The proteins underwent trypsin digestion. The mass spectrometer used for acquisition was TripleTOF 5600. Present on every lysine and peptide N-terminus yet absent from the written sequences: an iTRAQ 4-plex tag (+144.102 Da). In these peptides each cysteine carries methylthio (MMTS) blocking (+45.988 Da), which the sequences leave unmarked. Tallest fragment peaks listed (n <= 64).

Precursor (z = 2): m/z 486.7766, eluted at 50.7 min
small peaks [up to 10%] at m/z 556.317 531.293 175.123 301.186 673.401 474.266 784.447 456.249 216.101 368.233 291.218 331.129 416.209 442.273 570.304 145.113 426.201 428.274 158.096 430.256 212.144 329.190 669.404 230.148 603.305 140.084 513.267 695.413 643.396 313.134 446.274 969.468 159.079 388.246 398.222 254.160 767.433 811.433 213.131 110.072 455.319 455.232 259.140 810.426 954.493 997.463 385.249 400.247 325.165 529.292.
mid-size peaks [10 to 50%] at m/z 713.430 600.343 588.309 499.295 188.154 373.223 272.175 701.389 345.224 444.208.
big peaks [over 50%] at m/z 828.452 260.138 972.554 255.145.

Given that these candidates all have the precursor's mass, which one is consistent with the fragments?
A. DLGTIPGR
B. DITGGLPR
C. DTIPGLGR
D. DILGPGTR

Candidate B: DITGGLPR. The number of matched b and y ions is 7 for A, 12 for B, 5 for C and 4 for D.

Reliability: very high, 99%
Identified fragments:
ion	m/z
b1	260.138
p	972.554
y2-NH3	255.145
y7	713.430
y6	600.343
b5	588.309
y5	499.295
b2	373.223
y2	272.175
b6	701.389
a2	345.224
b4	531.293
a6	673.401
b3	474.266
b3-H2O	456.249
y3-NH3	368.233
y4	442.273
b5-H2O	570.304
y7-H2O	695.413
a3	446.274
y2-H2O	254.160
y4-NH3++	213.131
y3	385.249